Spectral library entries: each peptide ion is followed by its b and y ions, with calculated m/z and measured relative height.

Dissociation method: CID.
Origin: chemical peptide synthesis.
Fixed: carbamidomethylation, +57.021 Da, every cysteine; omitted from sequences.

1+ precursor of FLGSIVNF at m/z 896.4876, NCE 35
261.160 = 5 (b2)
280.129 = 7 (y2)
318.181 = 12 (b3)
379.198 = 14 (y3)
405.213 = 14 (b4)
492.282 = 11 (y4)
518.297 = 54 (b5)
579.314 = 7 (y5)
617.366 = 86 (b6)
636.335 = 29 (y6)
731.409 = 100 (b7)
749.419 = 20 (y7)

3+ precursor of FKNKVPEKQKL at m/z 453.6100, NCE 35
258.679 = 4 (y4^2)
260.197 = 4 (y2)
276.171 = 16 (b2)
309.192 = 58 (b5^2)
323.200 = 1 (y5^2)
357.719 = 2 (b6^2)
371.727 = 100 (y6^2)
388.255 = 4 (y3)
390.214 = 7 (b3)
421.261 = 21 (y7^2)
422.240 = 8 (b7^2)
485.308 = 22 (y8^2)
486.287 = 6 (b8^2)
516.350 = 10 (y4)
518.309 = 14 (b4)
542.330 = 79 (y9^2)
550.317 = 21 (b9^2)
606.377 = 40 (y10^2)
614.364 = 39 (b10^2)
617.377 = 21 (b5)
645.393 = 5 (y5)
742.446 = 71 (y6)
841.514 = 7 (y7)
843.472 = 2 (b7)
971.567 = 2 (b8)

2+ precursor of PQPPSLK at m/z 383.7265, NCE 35
226.119 = 49 (b2)
541.334 = 100 (y5)
620.340 = 2 (b6)
669.393 = 2 (y6)

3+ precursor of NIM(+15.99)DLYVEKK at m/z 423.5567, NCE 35
147.113 = 2 (y1)
228.134 = 6 (b2)
275.208 = 3 (y2)
333.695 = 2 (y5^2)
375.170 = 1 (b3)
390.237 = 9 (y6^2)
404.250 = 2 (y3)
447.750 = 5 (y7^2)
490.197 = 3 (b4)
503.319 = 3 (y4)
521.268 = 100 (y8^2)
561.779 = 6 (b9^2)
577.810 = 14 (y9^2)
603.281 = 2 (b5)
766.344 = 1 (b6)
779.466 = 1 (y6)

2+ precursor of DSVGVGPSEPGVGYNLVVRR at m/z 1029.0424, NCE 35
615.359 = 20 (y11^2)
771.923 = 3 (y14^2)
800.434 = 4 (y15^2)
878.479 = 2 (y17^2)
928.013 = 2 (y18^2)
971.529 = 100 (y19^2)
1229.711 = 8 (y11)
1882.966 = 2 (b19)

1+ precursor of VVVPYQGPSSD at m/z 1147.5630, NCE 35
462.183 = 1 (y5)
590.242 = 6 (y6)
686.387 = 7 (b6)
743.409 = 5 (b7)
850.358 = 100 (y8)
927.493 = 1 (b9)
949.426 = 15 (y9)
1014.525 = 7 (b10)

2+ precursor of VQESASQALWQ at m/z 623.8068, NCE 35
228.134 = 4 (b2)
333.156 = 76 (y2)
357.177 = 10 (b3)
444.209 = 5 (b4)
446.240 = 31 (y3)
515.246 = 58 (b5)
517.277 = 76 (y4)
602.278 = 36 (b6)
645.336 = 26 (y5)
730.337 = 65 (b7)
732.367 = 75 (y6)
801.374 = 45 (b8)
803.405 = 10 (y7)
890.437 = 16 (y8)
914.458 = 81 (b9)
1019.479 = 1 (y9)
1100.537 = 100 (b10)

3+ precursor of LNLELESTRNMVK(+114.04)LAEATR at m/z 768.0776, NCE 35
228.134 = 3 (b2)
276.167 = 3 (y2)
330.687 = 3 (y6^2)
341.218 = 5 (b3)
347.204 = 9 (y3)
451.756 = 7 (y7^2)
470.261 = 8 (b4)
476.246 = 22 (y4)
501.291 = 6 (y8^2)
528.788 = 4 (b9^2)
547.283 = 38 (y5)
566.811 = 5 (y9^2)
583.345 = 4 (b5)
585.809 = 6 (b10^2)
623.832 = 3 (y10^2)
651.330 = 8 (b11^2)
660.367 = 29 (y6)
700.864 = 11 (b12^2)
701.883 = 14 (y11^2)
712.388 = 10 (b6)
752.407 = 8 (y12^2)
795.923 = 20 (y13^2)
799.420 = 2 (b7)
821.933 = 11 (b13^2)
860.444 = 29 (y14^2)
878.475 = 9 (b14^2)
900.467 = 2 (b8)
902.505 = 24 (y7)
913.993 = 100 (b15^2)
916.986 = 31 (y15^2)
978.515 = 9 (b16^2)
981.507 = 48 (y16^2)
1001.574 = 7 (y8)
1014.033 = 19 (b17^2)
1038.049 = 36 (y17^2)
1056.568 = 6 (b9)
1064.557 = 7 (b18^2)
1095.071 = 9 (y18^2)
1132.614 = 1 (y9)
1170.611 = 3 (b10)
1246.657 = 1 (y10)
1301.652 = 5 (b11)
1400.720 = 13 (b12)
1402.758 = 3 (y11)